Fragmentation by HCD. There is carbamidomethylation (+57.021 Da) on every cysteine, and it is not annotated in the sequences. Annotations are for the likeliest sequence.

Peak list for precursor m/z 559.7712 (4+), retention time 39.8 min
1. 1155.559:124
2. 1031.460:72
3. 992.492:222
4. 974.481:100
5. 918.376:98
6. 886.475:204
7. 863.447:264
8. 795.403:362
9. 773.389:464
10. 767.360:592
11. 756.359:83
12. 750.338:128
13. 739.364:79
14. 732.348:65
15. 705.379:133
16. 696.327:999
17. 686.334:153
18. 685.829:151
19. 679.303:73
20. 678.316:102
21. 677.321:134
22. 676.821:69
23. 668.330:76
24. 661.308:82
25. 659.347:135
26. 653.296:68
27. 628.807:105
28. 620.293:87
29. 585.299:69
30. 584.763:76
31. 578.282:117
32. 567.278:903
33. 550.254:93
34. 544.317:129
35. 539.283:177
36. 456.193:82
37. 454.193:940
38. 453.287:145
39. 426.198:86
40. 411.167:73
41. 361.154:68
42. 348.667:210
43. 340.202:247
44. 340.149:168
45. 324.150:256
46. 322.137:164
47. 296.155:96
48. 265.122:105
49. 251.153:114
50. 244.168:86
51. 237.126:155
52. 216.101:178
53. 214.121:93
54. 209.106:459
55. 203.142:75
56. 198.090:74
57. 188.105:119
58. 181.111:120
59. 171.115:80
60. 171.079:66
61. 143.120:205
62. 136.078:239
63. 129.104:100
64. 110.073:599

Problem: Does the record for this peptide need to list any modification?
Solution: No.

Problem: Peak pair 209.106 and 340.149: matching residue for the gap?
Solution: Subtraction gives 131.043, which matches the residue mass of methionine (M) (131.040).

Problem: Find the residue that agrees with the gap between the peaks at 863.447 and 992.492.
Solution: Between the peaks lies a gap of 129.045, matching glutamate (E), for which the residue mass is 129.043.

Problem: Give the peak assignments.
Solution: y(2) +AL 203.14; y(3) +H 340.20; y(4) +I 453.29; y(6) +HD 705.38; y(8) +GT 863.45; y(9) +E 992.49; y(10) +Y 1155.56; y(10)++ 578.28; y(11)++ +T 628.81; y(12)++ +N 685.83; b(2) +HA 209.11; b(3) +M 340.15; b(4) +N 454.19; b(5) +L 567.28; b(6) +E 696.33; b(6)++ 348.67; b(7) +A 767.36; y(9)-H2O 974.48; y(12)-H2O++ 676.82; y(12)-NH3++ 677.32; b(3)-H2O 322.14; b(5)-NH3 550.25; b(6)-H2O 678.32; b(7)-NH3 750.34; a(2) 181.11; a(4) 426.20; a(5) 539.28; a(6) 668.33; a(7) 739.36; AV-CO internal 143.12; AV internal 171.12; NT-CO internal 188.11; NT-H2O internal 198.09; VN internal 214.12; NT internal 216.10; TY-CO internal 237.13; IH internal 251.15; TY internal 265.12; GTHD internal 411.17; Imm-H 110.07; Imm-Y 136.08; y(12)++ 13C 686.33

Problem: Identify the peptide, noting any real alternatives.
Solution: HAMNLEAVNTYEGTHDIHAL
How sure: high, 99%
Not ruled out: none close

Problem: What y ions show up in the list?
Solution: y2, y3, y4, y6, y8, y9, y10, y11 and y12.

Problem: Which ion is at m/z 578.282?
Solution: For m/z 578.282, the assignment is y(10)++: the last 10 residues (YEGTHDIHAL), charge 2+.